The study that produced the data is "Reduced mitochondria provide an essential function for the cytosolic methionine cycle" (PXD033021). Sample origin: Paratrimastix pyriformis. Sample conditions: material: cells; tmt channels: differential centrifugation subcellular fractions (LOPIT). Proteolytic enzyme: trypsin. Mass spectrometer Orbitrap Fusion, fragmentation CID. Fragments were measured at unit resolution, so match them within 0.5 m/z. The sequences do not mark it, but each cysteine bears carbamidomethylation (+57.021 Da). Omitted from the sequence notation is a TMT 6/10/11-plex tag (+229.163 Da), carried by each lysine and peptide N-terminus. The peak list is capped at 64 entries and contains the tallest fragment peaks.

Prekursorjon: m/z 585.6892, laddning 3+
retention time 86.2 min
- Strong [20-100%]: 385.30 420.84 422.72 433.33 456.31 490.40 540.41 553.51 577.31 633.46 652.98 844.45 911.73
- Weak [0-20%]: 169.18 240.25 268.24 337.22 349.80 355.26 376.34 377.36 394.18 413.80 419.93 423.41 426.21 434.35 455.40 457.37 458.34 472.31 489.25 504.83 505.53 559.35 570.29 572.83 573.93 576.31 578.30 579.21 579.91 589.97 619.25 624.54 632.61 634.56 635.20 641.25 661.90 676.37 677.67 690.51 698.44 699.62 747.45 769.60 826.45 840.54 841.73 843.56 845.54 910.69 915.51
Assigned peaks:
- 376.34: y1
- 433.33: y2
- 490.40: y3
- 577.31: y4
- 676.37: y5
- 747.45: y6
- 844.45: y7
- 915.51: y8
- 458.34: y8^2
- 570.29: b4
- 698.44: b6
- 349.80: b6^2
- 769.60: b7
- 840.54: b8
- 420.84: b8^2
- 911.73: b9
- 456.31: b9^2
- 504.83: b10^2
- 540.41: b11^2
- 589.97: b12^2
- 633.46: b13^2
- 661.90: b14^2
- 690.51: b15^2
- 472.31: y3-18
- 559.35: y4-18
- 826.45: y7-18
- 652.98: b14-18^2
- 377.36: y1 isotope
- 434.35: y2 isotope
- 578.30: y4 isotope
- 699.62: b6 isotope
- 841.73: b8 isotope
- 845.54: y7 isotope
Putative peptide: VAAVAGAAAPAVSGGK
Reliability: confident
Mass error: +0.1 ppm; Intensity explained: 79%; Bond coverage: 11 of 15; Species: Paratrimastix pyriformis